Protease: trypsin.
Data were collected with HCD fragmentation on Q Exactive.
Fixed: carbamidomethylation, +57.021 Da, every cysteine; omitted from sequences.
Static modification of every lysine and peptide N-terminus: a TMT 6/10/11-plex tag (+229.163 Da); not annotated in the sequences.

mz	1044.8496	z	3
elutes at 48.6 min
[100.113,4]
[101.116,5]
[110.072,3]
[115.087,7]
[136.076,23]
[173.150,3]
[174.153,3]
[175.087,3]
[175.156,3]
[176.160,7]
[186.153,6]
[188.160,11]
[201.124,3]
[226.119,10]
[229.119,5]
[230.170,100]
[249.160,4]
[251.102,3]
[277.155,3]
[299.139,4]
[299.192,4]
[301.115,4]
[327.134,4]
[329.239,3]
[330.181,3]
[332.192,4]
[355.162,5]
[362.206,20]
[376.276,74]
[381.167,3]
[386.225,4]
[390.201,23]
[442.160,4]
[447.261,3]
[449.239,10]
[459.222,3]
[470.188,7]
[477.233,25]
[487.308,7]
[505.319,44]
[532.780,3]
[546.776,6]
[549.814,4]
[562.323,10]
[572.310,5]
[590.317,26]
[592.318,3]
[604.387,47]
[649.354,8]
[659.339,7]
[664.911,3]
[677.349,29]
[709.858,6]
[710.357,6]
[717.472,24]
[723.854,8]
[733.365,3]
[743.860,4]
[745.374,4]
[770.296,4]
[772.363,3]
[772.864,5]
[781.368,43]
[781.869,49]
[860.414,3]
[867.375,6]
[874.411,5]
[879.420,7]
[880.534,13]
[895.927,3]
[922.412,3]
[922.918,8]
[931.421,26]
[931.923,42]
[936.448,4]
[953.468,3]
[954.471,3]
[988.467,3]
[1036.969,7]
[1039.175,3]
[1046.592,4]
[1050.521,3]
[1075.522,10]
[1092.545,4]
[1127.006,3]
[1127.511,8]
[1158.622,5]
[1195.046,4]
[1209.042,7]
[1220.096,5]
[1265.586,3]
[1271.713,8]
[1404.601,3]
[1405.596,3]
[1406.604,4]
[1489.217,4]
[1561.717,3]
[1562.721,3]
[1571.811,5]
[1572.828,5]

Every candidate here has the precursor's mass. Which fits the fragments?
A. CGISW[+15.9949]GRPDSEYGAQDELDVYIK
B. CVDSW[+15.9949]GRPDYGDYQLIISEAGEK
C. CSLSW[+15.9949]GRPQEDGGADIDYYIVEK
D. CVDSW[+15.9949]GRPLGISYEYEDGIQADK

Option C. Matched ions (b and y): 2 for A, 3 for B, 22 for C and 2 for D.

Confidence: very likely
Annotated peaks: immonium Y at 136.08, int(SL) at 201.12, int(PQ) at 226.12, int(DI) at 229.12, tag ion at 230.17, int(YI-CO) at 249.16, int(YI) at 277.16, int(YY-CO) at 299.14, int(DGGA) at 301.12, int(YY) at 327.13, int(PQE) at 355.16, a1 at 362.21, y1 at 376.28, b1 at 390.20, int(DYY) at 442.16, a2 at 449.24, b2-H2O at 459.22, int(PQED) at 470.19, b2 at 477.23, y2-H2O at 487.31, y2 at 505.32, b7^2 at 546.78, a3 at 562.32, b3-H2O at 572.31, b3 at 590.32, y3 at 604.39, a4 at 649.35, b9^2 at 659.34, b4 at 677.35, y4 at 717.47, b10^2 at 723.85, b11-H2O^2 at 772.36, b11-H2O^2 M+1 at 772.86, b11^2 at 781.37, b11^2 M+1 at 781.87, b5 at 879.42, y5 at 880.53, b15-H2O^2 at 922.41, b15^2 at 931.42, b15^2 M+1 at 931.92, b6 at 936.45, b17-NH3^2 at 1036.97, p-NH3^3 at 1039.18, b7-NH3 at 1075.52, b7 at 1092.55, b18^2 at 1127.01, b18^2 M+1 at 1127.51, y7 at 1158.62, y19-NH3^2 at 1220.10, y8 at 1271.71, b11 at 1561.72, b11 M+1 at 1562.72, y12 at 1571.81, y12 M+1 at 1572.83